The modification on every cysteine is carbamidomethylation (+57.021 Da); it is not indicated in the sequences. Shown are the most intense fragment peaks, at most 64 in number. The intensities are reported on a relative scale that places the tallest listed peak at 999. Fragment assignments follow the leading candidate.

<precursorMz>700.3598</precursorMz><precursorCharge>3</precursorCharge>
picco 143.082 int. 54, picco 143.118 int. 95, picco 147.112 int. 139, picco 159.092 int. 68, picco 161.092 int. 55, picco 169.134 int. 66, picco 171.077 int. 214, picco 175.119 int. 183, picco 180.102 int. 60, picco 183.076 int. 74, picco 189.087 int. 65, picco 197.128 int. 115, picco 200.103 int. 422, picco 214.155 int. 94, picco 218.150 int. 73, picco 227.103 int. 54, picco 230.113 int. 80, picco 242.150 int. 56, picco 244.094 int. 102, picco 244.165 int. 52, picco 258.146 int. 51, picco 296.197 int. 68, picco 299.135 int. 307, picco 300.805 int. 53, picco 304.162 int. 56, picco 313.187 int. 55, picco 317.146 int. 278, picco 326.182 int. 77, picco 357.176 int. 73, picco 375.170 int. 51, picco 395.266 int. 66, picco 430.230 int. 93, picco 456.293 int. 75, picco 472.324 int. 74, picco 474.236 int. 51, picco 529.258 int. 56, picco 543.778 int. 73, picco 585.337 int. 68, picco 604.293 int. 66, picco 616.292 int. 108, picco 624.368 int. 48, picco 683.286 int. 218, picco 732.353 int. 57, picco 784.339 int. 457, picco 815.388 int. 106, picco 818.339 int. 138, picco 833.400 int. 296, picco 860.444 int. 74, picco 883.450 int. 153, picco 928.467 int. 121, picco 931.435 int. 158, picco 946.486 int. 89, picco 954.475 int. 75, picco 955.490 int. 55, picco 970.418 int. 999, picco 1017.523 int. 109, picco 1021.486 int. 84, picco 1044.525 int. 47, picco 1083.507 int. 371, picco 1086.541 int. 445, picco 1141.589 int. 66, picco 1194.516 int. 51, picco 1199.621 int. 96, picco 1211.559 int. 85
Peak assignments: [(147.112, "y1"), (218.150, "y2"), (604.293, "y6"), (732.353, "y7"), (833.400, "y8"), (946.486, "y9"), (1017.523, "y10"), (197.128, "b2"), (296.197, "b3"), (395.266, "b4"), (624.368, "b6"), (883.450, "b9"), (815.388, "y8-H2O"), (928.467, "y9-H2O"), (169.134, "a2")]
Call: VPVVTQGSDAQALTQDDGVAK
ID confidence: secure, 99%
Not ruled out: nothing close
Modifications: none
Cleavages seen: 12 of 20
Precursor neutral mass: 2098.058 Da
Probably co-isolated: STQIWTCNSFR/2 at m/z 700.33, with y1 175.119, b2 189.087, b3 317.146, b4 430.230, y6 784.339, y7 970.418, y8 1083.507, y9 1211.559

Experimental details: In terms of species, the sample is from Rattus norvegicus. Sample details: strain: Sprague-Dawley; material: liver; treatment: none (standard diet alone); dose: 0 mg/kg body weight; medium: standard diet; time: 12 weeks. The digestion used trypsin. Data were collected with HCD fragmentation on Q Exactive.